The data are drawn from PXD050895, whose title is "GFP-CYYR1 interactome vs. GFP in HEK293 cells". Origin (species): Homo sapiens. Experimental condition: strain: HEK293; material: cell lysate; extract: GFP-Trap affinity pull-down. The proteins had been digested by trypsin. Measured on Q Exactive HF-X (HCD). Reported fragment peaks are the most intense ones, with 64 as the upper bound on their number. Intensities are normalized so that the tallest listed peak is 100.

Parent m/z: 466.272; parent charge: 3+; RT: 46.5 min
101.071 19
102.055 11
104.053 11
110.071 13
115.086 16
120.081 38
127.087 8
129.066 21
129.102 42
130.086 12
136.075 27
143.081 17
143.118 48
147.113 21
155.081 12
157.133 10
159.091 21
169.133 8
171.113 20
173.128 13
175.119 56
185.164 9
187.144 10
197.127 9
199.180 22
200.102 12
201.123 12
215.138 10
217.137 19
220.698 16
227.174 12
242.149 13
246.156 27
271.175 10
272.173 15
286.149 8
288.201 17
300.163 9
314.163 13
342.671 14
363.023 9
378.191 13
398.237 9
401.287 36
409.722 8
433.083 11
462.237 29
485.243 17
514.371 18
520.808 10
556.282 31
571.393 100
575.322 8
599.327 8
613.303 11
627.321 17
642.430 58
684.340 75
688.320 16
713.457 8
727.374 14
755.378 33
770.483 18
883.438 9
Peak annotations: 101.07 = int(AG-CO); 102.06 = immonium E; 115.09 = int(AA-CO); 129.07 = int(AG); 143.08 = int(AA); 143.12 = int(GI-CO); 171.11 = int(GI); 175.12 = y1; 199.18 = int(IL-CO); 200.10 = int(AAG); 227.17 = int(IL); 242.15 = int(AGI); 271.18 = y2-NH3; 288.20 = y2; 314.16 = b7(2+); 342.67 = b8(2+); 378.19 = b9(2+); 401.29 = y3; 485.24 = b5; 514.37 = y4; 556.28 = b6; 571.39 = y5; 599.33 = a7; 627.32 = b7; 642.43 = y6; 684.34 = b8; 713.46 = y7; 755.38 = b9; 770.48 = y8; 883.44 = b11
Sequences that fit:
  GRAEAAAGAAGILLR - 0.99
PTMs: none; Elemental formula: C59H105N21O18; Calculated mass: 1395.7946 Da; Backbone bonds with an ion: 10 of 14; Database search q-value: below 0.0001; From protein: Homologous-pairing protein 2 homolog (PSMC3IP, Q9P2W1); Order taken from the database: G1-A5